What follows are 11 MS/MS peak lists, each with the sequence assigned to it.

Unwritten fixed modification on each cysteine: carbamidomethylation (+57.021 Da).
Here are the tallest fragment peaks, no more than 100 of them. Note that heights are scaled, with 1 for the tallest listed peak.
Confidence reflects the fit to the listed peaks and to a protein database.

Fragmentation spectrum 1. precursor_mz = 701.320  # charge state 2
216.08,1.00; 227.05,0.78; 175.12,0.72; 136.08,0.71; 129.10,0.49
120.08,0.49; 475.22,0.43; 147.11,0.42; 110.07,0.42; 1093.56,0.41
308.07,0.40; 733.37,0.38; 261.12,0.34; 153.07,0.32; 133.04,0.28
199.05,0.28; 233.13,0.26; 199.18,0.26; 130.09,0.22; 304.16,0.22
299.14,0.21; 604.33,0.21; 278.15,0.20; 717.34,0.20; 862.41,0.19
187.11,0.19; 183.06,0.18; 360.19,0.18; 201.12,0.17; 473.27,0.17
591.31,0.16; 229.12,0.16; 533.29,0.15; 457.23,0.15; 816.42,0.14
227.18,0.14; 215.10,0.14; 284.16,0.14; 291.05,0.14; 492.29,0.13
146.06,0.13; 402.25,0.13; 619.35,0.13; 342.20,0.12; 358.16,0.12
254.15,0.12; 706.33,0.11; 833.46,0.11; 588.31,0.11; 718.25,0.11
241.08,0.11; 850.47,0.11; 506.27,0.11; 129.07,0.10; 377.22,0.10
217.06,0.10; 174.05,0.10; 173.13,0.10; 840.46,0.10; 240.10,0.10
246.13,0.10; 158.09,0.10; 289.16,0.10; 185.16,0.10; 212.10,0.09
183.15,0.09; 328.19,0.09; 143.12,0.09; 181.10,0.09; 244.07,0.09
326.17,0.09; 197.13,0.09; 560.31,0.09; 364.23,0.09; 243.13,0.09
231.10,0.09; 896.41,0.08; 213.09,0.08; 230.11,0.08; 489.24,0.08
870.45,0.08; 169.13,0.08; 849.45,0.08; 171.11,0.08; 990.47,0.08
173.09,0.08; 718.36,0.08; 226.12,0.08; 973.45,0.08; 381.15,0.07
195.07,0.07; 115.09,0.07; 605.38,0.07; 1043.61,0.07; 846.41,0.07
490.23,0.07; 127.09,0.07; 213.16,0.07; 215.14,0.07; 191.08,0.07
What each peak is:
147.11	y1 +K
278.15	y2 +M
377.22	y3 +V
506.27	y4 +E
619.35	y5 +I
1093.56	y9
308.07	b2 +CM[Oxidation]
129.10	y1-H2O
130.09	y1-NH3
261.12	y2-NH3
360.19	y3-NH3
489.24	y4-NH3
717.34	y6-NH3
816.42	y7-NH3
244.07	b2-CH4SO
133.04	a1
328.19	internal VDI
342.20	internal IEV
358.16	internal DIE
457.23	internal VDIE
475.22	internal PYVD
136.08	Imm-Y
Putative IDs:
1. CM[Oxidation]PYVDIEVMK selected as M+1 (high)

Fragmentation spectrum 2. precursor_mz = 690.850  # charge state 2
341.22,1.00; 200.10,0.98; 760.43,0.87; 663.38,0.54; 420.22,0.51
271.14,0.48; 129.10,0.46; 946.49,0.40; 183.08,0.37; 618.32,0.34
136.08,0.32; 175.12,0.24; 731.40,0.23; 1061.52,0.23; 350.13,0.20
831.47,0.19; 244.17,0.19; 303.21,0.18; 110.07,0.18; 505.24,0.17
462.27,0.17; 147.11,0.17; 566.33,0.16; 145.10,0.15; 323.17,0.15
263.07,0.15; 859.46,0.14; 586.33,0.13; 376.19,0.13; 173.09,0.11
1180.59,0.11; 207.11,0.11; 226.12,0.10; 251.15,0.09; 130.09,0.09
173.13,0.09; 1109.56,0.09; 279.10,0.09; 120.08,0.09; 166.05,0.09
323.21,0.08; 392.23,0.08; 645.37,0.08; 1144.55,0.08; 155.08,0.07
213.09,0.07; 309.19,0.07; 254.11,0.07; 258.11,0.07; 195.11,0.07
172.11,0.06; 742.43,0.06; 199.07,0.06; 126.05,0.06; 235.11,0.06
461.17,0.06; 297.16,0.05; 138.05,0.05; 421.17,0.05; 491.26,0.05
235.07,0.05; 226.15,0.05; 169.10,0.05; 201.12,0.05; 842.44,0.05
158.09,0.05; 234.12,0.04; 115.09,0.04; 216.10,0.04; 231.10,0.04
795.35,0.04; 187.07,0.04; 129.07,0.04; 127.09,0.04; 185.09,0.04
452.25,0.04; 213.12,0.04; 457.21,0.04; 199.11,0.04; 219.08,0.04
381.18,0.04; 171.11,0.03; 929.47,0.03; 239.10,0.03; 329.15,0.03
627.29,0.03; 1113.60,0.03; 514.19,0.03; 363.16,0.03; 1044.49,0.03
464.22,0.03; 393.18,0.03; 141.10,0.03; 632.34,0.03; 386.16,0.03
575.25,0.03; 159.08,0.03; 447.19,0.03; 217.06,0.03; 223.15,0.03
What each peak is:
147.11	y1 +K
244.17	y2 +P
341.22	y3 +P
566.33	y5 +PQ
663.38	y6 +P
760.43	y7 +P
831.47	y8 +A
946.49	y9 +D
1109.56	y10 +Y
1180.59	y11 +A
200.10	b2 +AQ
271.14	b3 +A
129.10	y1-H2O
130.09	y1-NH3
226.15	y2-H2O
323.21	y3-H2O
452.25	y4-NH3
929.47	y9-NH3
183.08	b2-NH3
254.11	b3-NH3
172.11	a2
141.10	internal AP-CO
159.08	internal DA-CO
169.10	internal AP
187.07	internal DA
195.11	internal PP
207.11	internal AY-CO
226.12	internal PQ
235.11	internal AY
279.10	internal YD
323.17	internal PPQ
350.13	internal AYD
363.16	internal QAY
420.22	internal PPPQ
421.17	internal AYDA
136.08	Imm-Y
Putative IDs:
1. AQAYDAPPPQPPK selected as M+1 (high)

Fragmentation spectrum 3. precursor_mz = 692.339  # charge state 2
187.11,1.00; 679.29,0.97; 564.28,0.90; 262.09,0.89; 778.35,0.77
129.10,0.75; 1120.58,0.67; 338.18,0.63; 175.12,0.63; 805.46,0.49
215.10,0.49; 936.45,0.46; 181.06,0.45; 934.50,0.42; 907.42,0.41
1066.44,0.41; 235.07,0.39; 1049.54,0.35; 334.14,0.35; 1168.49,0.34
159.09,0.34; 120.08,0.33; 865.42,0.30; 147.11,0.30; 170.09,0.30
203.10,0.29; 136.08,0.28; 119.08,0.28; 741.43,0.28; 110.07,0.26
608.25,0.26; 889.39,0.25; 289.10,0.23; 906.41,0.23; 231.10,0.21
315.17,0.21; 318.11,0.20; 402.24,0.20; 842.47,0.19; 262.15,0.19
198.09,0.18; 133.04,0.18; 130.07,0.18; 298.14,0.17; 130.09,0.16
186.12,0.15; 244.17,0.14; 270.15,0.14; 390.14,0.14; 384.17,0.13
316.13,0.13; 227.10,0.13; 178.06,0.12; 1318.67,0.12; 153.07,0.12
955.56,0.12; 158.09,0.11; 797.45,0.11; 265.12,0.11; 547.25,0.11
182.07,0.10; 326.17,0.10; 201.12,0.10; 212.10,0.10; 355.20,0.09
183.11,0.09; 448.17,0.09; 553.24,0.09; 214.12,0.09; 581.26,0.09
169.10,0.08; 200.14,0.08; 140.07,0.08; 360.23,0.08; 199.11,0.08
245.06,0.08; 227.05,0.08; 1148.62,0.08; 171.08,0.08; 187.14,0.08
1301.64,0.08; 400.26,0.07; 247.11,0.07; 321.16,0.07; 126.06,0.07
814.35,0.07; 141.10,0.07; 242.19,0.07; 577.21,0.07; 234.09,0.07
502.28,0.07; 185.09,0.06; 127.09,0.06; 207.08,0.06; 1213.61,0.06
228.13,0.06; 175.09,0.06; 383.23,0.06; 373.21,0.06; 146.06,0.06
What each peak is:
175.12	y1 +R
338.18	y2 +Y
564.28	y4 +PE
805.46	y6 +LK
934.50	y7 +E
1120.58	y8 +W
262.09	b2 +NM[Oxidation]
448.17	b3 +W
577.21	b4 +E
158.09	y1-NH3
321.16	y2-NH3
547.25	y4-NH3
198.09	b2-CH4SO
245.06	b2-NH3
384.17	b3-CH4SO
234.09	a2
355.20	internal KPE
136.08	Imm-Y
159.09	Imm-W
Putative IDs:
1. NM[Oxidation]WELKPEYR selected as M+2 (high)

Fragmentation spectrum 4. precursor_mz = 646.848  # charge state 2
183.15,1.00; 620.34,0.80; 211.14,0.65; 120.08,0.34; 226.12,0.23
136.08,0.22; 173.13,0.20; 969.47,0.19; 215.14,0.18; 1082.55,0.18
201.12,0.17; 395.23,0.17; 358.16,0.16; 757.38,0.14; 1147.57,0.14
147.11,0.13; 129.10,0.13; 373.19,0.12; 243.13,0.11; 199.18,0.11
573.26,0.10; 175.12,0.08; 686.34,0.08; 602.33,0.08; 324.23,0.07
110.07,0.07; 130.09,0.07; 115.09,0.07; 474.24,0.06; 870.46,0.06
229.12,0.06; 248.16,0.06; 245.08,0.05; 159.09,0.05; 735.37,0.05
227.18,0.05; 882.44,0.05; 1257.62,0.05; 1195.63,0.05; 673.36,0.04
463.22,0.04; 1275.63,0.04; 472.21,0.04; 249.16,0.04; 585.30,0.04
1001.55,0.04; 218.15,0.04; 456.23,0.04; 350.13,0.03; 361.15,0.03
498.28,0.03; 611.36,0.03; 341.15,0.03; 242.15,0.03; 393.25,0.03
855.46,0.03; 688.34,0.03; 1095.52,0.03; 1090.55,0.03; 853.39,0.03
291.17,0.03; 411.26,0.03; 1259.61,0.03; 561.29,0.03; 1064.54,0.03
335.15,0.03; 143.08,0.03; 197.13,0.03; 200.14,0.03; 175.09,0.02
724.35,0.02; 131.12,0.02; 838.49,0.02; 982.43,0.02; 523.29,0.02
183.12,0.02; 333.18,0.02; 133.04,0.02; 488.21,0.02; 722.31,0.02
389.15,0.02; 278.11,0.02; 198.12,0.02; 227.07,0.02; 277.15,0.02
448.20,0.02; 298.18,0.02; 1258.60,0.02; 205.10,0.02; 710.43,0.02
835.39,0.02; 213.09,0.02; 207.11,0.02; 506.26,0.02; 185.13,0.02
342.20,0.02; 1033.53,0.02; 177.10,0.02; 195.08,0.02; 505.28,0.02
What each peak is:
147.11	y1 +K
248.16	y2 +T
395.23	y3 +F
523.29	y4 +Q
620.34	y5 +P
735.37	y6 +D
882.44	y7 +F
969.47	y8 +S
1082.55	y9 +L
1195.63	y10 +L
211.14	b2 +PL
324.23	b3 +L
411.26	b4 +S
673.36	b6 +FD
129.10	y1-H2O
130.09	y1-NH3
505.28	y4-H2O
506.26	y4-NH3
602.33	y5-H2O
1064.54	y9-H2O
393.25	b4-H2O
183.15	a2
173.13	internal LS-CO
198.12	internal PQ-CO
199.18	internal LL-CO
201.12	internal LS
213.09	internal DP
226.12	internal PQ
227.18	internal LL
341.15	internal DPQ
350.13	internal SFD
373.19	internal PQF
463.22	internal LSFD
474.24	internal PQFT
488.21	internal FDPQ
120.08	Imm-F
Putative IDs:
1. PLLSFDPQFTK (high)

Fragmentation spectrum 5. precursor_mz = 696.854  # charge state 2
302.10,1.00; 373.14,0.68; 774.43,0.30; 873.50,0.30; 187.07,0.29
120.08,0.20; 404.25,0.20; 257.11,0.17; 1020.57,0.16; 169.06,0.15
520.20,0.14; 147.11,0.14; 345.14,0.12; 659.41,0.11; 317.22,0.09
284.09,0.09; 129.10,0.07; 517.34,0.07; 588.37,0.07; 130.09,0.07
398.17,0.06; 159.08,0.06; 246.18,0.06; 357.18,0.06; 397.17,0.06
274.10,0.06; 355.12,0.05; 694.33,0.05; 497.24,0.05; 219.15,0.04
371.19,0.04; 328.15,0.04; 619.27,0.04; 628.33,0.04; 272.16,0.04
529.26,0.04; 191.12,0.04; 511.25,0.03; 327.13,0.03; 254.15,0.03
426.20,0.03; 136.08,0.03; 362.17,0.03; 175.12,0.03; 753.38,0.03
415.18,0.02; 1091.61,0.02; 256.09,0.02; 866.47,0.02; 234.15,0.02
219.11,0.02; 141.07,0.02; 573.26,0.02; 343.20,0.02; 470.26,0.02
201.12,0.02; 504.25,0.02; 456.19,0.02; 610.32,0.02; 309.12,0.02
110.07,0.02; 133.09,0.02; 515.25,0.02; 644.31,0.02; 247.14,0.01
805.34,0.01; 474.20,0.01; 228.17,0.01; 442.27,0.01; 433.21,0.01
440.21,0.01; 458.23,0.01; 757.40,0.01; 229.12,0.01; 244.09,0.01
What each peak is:
147.11	y1 +K
246.18	y2 +V
317.22	y3 +A
404.25	y4 +S
517.34	y5 +L
588.37	y6 +A
659.41	y7 +A
774.43	y8 +D
873.50	y9 +V
1020.57	y10 +F
1091.61	y11 +A
187.07	b2 +[Formyl]-SA
302.10	b3 +D
373.14	b4 +A
520.20	b5 +F
619.27	b6 +V
805.34	b8 +DA
129.10	y1-H2O
130.09	y1-NH3
228.17	y2-H2O
169.06	b2-H2O
284.09	b3-H2O
355.12	b4-H2O
159.08	a2
274.10	a3
345.14	a4
191.12	internal AF-CO
201.12	internal LS
219.11	internal AF
219.15	internal FV-CO
247.14	internal FV
254.15	internal ALS-H2O
272.16	internal ALS
343.20	internal AALS
357.18	internal VDAA
362.17	internal FVD
371.19	internal DAAL
433.21	internal DAFV
120.08	Imm-F
Putative IDs:
1. [Formyl]-SADAFVDAALSAVK (fairly high)

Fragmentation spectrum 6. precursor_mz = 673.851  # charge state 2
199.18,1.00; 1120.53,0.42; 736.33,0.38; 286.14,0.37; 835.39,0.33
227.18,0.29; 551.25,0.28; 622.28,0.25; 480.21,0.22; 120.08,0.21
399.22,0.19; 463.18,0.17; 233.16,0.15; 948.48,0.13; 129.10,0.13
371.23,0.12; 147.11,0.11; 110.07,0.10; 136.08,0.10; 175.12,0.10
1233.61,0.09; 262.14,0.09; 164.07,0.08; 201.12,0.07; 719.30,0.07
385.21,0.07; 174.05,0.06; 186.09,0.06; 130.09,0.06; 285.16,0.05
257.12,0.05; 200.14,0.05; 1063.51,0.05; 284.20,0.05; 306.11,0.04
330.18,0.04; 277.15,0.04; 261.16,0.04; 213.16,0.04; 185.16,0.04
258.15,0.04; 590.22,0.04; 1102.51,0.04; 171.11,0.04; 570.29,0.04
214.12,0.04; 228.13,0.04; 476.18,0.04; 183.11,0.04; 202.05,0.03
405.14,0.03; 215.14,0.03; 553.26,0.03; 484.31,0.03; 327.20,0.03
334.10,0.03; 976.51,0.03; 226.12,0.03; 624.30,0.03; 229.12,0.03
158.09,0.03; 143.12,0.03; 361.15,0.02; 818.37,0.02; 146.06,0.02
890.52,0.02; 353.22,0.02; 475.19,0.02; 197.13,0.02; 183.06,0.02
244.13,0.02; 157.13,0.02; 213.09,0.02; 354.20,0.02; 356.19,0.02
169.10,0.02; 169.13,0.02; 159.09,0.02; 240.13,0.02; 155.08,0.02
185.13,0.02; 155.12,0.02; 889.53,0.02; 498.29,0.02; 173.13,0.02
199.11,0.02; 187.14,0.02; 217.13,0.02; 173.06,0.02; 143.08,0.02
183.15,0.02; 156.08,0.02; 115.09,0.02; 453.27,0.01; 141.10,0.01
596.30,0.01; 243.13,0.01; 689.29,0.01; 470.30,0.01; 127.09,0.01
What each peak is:
147.11	y1 +K
262.14	y2 +D
480.21	y3 +W[Dioxidation]
551.25	y4 +A
622.28	y5 +A
736.33	y6 +N
835.39	y7 +V
948.48	y8 +I
1063.51	y9 +D
1120.53	y10 +G
1233.61	y11 +L
227.18	b2 +IL
284.20	b3 +G
399.22	b4 +D
129.10	y1-H2O
130.09	y1-NH3
244.13	y2-H2O
463.18	y3-NH3
719.30	y6-NH3
818.37	y7-NH3
1102.51	y10-H2O
199.18	a2
371.23	a4
115.09	internal AA-CO
143.08	internal AA
143.12	internal LG-CO
158.09	internal NA-CO
171.11	internal LG
173.06	internal GD
185.16	internal IV-CO
186.09	internal NA
213.16	internal IV
214.12	internal VN
257.12	internal NAA
285.16	internal VNA
286.14	internal LGD
306.11	internal W[Dioxidation]D-CO
327.20	internal IVN
334.10	internal W[Dioxidation]D
356.19	internal VNAA
361.15	internal AAW[Dioxidation]
385.21	internal GDIV
405.14	internal AW[Dioxidation]D
475.19	internal NAAW[Dioxidation]
476.18	internal AAW[Dioxidation]D
159.09	Imm-W
Putative IDs:
1. ILGDIVNAAW[Dioxidation]DK (fairly high)

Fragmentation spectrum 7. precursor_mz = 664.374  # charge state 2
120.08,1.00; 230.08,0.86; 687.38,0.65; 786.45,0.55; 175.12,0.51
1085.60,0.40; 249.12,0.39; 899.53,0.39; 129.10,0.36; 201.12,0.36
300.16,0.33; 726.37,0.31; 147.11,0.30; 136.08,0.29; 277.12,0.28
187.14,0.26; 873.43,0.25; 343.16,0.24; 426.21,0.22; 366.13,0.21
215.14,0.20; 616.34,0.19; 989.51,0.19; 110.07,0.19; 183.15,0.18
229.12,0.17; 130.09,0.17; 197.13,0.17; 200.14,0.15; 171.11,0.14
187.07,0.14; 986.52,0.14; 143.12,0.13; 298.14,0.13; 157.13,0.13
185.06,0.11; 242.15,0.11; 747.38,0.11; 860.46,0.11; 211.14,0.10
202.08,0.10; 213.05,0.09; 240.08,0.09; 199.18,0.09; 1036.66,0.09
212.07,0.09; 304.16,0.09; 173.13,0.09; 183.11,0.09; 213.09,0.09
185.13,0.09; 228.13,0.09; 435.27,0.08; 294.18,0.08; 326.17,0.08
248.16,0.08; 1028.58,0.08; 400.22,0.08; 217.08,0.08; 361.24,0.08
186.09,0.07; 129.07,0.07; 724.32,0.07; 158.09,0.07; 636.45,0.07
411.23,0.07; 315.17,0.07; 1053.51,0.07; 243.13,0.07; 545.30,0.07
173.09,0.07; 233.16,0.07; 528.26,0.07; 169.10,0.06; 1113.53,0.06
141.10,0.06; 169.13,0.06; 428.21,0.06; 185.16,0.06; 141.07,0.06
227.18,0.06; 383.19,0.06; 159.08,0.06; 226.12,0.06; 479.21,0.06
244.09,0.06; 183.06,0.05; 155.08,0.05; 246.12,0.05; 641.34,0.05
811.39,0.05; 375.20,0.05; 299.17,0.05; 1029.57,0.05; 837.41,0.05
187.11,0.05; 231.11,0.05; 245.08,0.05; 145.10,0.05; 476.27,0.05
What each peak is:
175.12	y1 +R
304.16	y2 +E
545.30	y4 +QL
616.34	y5 +A
687.38	y6 +A
786.45	y7 +V
899.53	y8 +L
1028.58	y9 +E
1085.60	y10 +G
129.07	b2 +GA
242.15	b3 +L
299.17	b4 +G
428.21	b5 +E
158.09	y1-NH3
400.22	y3-NH3
300.16	internal LGE
Putative IDs:
1. GALGELVAAQLER selected as M+1 (high)

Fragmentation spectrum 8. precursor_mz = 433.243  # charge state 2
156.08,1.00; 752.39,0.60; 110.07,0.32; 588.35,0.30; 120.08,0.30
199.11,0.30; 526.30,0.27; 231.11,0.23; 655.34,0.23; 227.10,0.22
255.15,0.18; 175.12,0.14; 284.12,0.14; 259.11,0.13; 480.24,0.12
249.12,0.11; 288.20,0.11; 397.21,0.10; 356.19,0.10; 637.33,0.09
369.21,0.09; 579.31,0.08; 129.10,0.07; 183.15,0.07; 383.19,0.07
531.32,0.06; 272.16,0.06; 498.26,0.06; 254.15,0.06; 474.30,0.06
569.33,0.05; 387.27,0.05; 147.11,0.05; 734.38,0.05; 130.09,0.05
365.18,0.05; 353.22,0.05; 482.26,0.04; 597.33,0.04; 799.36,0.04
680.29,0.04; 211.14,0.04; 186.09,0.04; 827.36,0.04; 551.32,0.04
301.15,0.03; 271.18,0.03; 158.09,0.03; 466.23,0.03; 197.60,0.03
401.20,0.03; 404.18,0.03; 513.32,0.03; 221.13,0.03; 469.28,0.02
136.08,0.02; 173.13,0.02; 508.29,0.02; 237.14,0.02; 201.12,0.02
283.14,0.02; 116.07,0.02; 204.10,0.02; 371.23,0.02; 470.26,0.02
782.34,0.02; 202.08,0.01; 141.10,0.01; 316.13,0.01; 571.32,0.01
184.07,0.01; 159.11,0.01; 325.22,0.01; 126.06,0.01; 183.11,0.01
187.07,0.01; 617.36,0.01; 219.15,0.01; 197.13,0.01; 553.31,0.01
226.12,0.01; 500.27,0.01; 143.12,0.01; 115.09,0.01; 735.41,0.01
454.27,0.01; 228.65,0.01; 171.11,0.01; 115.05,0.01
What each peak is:
156.08	y1 +H
255.15	y2 +V
356.19	y3 +T
469.28	y4 +L
526.30	y5 +G
655.34	y6 +E
752.39	y7 +P
211.14	b2 +IP
397.21	b4 +EG
237.14	y2-H2O
508.29	y5-H2O
637.33	y6-H2O
734.38	y7-H2O
183.15	a2
369.21	a4
143.12	internal GL-CO
171.11	internal GL
173.13	internal TV-CO
183.11	internal TV-H2O
187.07	internal EG
199.11	internal PE-CO
201.12	internal TV
227.10	internal PE
254.15	internal GLT-H2O
272.16	internal GLT
284.12	internal PEG
371.23	internal GLTV
401.20	internal EGLT
498.26	internal PEGLT
597.33	internal PEGLTV
110.07	Imm-H
Putative IDs:
1. IPEGLTVH (high)

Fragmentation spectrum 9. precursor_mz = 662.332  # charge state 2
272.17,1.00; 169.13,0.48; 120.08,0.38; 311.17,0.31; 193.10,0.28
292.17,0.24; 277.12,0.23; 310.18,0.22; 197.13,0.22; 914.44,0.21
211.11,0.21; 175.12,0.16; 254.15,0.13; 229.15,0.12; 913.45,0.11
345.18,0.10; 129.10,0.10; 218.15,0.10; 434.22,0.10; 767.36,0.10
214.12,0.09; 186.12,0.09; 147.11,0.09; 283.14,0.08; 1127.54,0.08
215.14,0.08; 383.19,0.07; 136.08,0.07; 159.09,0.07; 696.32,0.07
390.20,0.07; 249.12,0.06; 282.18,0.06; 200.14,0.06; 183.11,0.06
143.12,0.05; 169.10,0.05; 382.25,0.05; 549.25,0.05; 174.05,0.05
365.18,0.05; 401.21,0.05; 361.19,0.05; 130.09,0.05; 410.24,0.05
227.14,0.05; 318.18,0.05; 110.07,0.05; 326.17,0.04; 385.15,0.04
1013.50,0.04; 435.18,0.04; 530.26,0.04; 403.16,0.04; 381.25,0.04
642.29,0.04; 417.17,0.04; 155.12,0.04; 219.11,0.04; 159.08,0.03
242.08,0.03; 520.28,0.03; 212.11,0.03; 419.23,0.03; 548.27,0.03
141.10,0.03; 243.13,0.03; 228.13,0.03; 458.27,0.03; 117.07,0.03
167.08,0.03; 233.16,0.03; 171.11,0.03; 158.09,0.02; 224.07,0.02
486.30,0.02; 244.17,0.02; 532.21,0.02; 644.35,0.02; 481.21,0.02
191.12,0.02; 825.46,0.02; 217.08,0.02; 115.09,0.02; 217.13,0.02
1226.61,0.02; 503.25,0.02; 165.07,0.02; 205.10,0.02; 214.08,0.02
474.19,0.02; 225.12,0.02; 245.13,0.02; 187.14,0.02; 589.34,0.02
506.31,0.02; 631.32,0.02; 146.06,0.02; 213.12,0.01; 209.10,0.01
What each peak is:
147.11	y1 +K
218.15	y2 +A
434.22	y4 +SE
549.25	y5 +D
696.32	y6 +F
767.36	y7 +A
914.44	y8 +F
1013.50	y9 +V
1127.54	y10 +N
1226.61	y11 +V
197.13	b2 +PV
311.17	b3 +N
410.24	b4 +V
129.10	y1-H2O
130.09	y1-NH3
200.14	y2-H2O
169.13	a2
382.25	a4
318.18	internal VFA
361.19	internal NVF
481.21	internal FAFD
120.08	Imm-F
Putative IDs:
1. PVNVFAFDSEAK (high)

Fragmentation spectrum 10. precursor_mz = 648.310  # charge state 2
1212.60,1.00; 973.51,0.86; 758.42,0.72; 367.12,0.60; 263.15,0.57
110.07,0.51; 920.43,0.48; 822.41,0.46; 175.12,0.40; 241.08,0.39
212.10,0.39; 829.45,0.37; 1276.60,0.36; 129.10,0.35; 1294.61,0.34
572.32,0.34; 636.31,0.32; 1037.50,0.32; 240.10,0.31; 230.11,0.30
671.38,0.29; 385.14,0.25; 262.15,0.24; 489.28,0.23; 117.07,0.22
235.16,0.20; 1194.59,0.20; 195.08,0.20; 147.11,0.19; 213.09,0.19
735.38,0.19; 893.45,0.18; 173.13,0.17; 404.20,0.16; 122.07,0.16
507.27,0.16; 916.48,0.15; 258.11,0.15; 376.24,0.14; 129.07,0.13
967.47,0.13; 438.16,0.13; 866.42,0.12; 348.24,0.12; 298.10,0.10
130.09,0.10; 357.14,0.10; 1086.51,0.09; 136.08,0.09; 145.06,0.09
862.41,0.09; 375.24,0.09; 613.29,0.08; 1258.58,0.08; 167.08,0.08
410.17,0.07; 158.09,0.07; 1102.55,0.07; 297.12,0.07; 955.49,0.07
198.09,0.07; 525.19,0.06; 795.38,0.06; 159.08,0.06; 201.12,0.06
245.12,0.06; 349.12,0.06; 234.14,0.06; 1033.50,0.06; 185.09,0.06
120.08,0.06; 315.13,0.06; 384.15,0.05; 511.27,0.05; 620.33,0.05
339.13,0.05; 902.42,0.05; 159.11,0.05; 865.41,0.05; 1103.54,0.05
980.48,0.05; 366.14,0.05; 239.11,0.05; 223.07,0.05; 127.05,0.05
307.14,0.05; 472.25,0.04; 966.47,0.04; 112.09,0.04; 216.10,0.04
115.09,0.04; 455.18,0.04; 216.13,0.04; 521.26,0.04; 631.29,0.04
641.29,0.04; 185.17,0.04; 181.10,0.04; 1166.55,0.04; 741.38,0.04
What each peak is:
175.12	y1 +R
262.15	y2 +S
375.24	y3 +L
489.28	y4 +N
636.31	y5 +M[Oxidation]
735.38	y6 +V
822.41	y7 +S
893.45	y8 +A
980.48	y9 +S
1037.50	y10 +G
1166.55	y11 +E
258.11	b2 +QE
315.13	b3 +G
158.09	y1-NH3
245.12	y2-NH3
472.25	y4-NH3
572.32	y5-CH4SO
671.38	y6-CH4SO
758.42	y7-CH4SO
829.45	y8-CH4SO
916.48	y9-CH4SO
973.51	y10-CH4SO
1102.55	y11-CH4SO
240.10	b2-H2O
241.08	b2-NH3
297.12	b3-H2O
298.10	b3-NH3
384.15	b4-H2O
385.14	b4-NH3
641.29	b7-H2O
230.11	a2
1294.61	precursor
198.09	internal GSA-H2O
216.10	internal GSA
112.09	Imm-R-NH3
Putative IDs:
1. QEGSASVM[Oxidation]NLSR selected as M+1 (high)

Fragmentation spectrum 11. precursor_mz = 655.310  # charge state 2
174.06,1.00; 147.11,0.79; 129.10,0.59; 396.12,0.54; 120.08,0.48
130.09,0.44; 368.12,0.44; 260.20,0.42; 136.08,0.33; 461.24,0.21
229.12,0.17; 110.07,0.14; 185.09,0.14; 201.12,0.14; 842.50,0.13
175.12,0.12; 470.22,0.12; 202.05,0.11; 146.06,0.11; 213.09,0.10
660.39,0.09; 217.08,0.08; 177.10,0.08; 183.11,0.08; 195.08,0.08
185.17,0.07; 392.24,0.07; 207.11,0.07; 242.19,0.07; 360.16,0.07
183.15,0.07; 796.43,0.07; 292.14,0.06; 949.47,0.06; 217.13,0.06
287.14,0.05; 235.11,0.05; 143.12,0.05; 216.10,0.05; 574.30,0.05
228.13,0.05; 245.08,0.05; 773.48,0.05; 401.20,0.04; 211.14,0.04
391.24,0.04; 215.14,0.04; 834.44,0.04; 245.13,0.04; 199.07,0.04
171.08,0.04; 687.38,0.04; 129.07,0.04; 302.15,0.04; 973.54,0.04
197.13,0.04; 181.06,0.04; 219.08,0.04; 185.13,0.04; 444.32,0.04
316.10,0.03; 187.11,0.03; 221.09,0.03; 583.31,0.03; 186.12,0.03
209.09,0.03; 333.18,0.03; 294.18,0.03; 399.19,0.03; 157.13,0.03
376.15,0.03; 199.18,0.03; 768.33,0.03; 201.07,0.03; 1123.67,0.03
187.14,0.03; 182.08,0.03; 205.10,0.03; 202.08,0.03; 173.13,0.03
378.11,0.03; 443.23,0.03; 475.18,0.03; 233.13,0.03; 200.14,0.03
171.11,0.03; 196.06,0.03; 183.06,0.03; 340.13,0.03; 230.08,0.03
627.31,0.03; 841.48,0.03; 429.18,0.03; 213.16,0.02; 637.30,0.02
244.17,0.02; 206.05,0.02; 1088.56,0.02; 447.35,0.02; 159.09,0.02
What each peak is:
147.11	y1 +K
574.30	y5
687.38	y6 +L
834.44	y7 +F
949.47	y8 +D
213.09	b2 +DP
360.16	b3 +F
475.18	b4 +D
129.10	y1-H2O
130.09	y1-NH3
200.14	y2-H2O
201.12	y2-NH3
443.23	y4-NH3
195.08	b2-H2O
185.09	a2
120.08	Imm-F
Putative IDs:
1. DPFDFLNNQAK selected as M+1 (fairly high)

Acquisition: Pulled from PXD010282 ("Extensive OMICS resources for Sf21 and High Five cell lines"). The study covers Spodoptera frugiperda and Trichoplusia ni. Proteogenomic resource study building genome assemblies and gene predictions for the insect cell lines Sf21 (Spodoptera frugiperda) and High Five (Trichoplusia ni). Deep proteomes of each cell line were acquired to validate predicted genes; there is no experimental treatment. The sample was digested using trypsin. Charge deconvolution was applied to those fragments whose charge was readable.